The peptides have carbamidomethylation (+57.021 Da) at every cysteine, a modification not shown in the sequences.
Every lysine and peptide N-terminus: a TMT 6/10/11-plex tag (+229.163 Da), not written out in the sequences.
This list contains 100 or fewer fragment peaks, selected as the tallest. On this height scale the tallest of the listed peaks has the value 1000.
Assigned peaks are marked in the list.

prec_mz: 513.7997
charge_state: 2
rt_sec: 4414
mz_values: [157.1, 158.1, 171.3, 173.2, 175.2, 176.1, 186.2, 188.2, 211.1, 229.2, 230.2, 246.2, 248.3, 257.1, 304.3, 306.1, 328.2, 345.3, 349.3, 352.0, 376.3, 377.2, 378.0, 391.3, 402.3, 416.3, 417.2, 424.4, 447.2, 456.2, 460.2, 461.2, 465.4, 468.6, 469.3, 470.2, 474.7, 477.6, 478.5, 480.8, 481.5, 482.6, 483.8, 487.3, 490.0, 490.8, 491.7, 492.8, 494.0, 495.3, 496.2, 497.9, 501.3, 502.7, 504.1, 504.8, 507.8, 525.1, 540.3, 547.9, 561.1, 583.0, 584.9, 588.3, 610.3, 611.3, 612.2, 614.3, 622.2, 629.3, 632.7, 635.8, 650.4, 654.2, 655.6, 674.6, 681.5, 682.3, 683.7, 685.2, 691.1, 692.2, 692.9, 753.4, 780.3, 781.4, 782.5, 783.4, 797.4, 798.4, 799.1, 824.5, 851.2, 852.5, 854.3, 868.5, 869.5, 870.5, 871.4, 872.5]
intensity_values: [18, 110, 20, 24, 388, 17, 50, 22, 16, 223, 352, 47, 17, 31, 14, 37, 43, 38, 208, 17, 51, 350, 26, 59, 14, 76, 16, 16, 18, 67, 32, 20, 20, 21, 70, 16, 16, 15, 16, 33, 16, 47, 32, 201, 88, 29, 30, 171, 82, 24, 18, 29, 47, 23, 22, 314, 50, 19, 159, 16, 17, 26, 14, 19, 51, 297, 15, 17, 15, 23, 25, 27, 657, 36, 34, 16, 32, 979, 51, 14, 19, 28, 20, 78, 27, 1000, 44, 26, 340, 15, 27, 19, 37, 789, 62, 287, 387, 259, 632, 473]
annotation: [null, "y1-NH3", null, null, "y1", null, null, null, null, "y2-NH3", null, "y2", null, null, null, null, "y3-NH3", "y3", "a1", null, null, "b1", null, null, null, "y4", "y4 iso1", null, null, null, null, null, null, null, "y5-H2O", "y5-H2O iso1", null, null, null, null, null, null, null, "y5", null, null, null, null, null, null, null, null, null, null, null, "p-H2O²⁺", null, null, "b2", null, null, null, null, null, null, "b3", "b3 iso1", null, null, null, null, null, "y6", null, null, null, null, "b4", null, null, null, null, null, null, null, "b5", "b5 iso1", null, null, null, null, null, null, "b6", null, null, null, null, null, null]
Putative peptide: FYAAVAR (prob. 99%)
PTMs: only the fixed ones | Monoisotopic mass: 1025.5861 Da | Mass error: -1.2 ppm | Intensity explained: 55% | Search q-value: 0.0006 | Protein match: Xanthine dehydrogenase (PAPYR_7178, A0ABQ8UI25)

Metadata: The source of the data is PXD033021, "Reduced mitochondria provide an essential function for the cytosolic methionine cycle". Biological source: Paratrimastix pyriformis. Sample details: material: cells; tmt channels: differential centrifugation subcellular fractions (LOPIT). Protease used: trypsin. Measured on Orbitrap Fusion (CID). Low-resolution MS/MS; allow 0.5 m/z on fragment masses.